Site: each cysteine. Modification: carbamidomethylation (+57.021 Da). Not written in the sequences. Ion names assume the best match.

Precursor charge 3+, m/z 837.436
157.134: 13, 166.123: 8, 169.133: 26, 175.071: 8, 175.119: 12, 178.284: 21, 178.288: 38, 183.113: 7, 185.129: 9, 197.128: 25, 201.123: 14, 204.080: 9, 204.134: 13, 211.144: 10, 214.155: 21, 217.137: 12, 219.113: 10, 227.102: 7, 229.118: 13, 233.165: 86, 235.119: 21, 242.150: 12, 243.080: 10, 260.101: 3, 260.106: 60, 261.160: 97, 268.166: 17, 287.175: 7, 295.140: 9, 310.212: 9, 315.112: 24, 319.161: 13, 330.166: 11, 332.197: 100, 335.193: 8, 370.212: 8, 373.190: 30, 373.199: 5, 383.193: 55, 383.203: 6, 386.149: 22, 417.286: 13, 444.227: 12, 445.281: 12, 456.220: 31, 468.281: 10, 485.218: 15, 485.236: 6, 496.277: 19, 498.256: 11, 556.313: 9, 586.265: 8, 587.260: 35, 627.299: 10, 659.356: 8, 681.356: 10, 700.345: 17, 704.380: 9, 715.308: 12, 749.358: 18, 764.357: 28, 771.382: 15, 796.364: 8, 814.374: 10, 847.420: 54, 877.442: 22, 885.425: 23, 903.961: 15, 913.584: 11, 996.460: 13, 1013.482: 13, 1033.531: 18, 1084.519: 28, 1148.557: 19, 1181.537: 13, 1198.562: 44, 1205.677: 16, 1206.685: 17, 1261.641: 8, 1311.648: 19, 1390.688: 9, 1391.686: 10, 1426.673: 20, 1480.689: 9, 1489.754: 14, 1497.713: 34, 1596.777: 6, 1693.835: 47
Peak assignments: 204.13 y2 +GK | 319.16 y3 +D | 456.22 y4 +H | 587.26 y5 +M | 700.35 y6 +I | 771.38 y7 +A | 885.43 y8 +N | 1013.48 y9 +Q | 1084.52 y10 +A | 1198.56 y11 +N | 1311.65 y12 +I | 1426.67 y13 +D | 1497.71 y14 +A | 749.36 y14 2+ | 1596.78 y15 +V | 1693.84 y16 +P | 847.42 y16 2+ | 903.96 y17 2+ +L | 261.16 b2 +LF | 332.20 b3 +A | 445.28 b4 +I | 704.38 b6 +MQ | 996.46 y9-NH3 | 1181.54 y11-NH3 | 1480.69 y14-NH3 | 233.17 a2 | 417.29 a4 | 157.13 int AI-CO | 169.13 int PV-CO | 185.13 int AI | 197.13 int PV | 201.12 int DI-CO | 211.14 int LP | 214.16 int QL-CO | 219.11 int FA | 229.12 int DI | 242.15 int QL | 260.11 int MQ | 268.17 int PVA | 310.21 int LPV | 373.19 int IMQ | 383.19 int PVAD | 444.23 int AIMQ | 496.28 int PVADI
Call: LFAIMQLPVADINAQNAIMHDGK
Confidence: 0.99
Monoisotopic mass: 2509.2821 Da | Intensity explained: 68% | Cleavages seen: 19 of 22 | From protein: Glycine betaine/proline betaine-binding periplasmic protein (proX, P0AFM3) | Species: Escherichia coli | Precursor neutral mass: 2509.286 Da

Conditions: This sample is of Escherichia coli origin. The study develops and validates false-discovery-rate estimation for protein-protein interactions identified by crosslinking mass spectrometry in E. coli. In this dataset, complexes affinity-purified from E. coli K12 strains with endogenously SPA-tagged RpoB, NusG or YacL were crosslinked with the photoactivatable crosslinker sulfo-SDA. Crosslinked peptides were separated by size exclusion and acquired per fraction in duplicate injections to map the binding site of YacL on RNA polymerase. Experimental condition: run type: fraction series; strain: K12; material: affinity pull-down eluate from cell lysate; genotype: SPA-tagged yacL; treatment: anti-FLAG pull-down, bait YacL; extract: sulfo-SDA crosslinked tryptic peptides, peptide size exclusion fraction; fraction: SEC fraction 07. The peptides result from digestion with trypsin. Acquisition instrument: Orbitrap Fusion Lumos.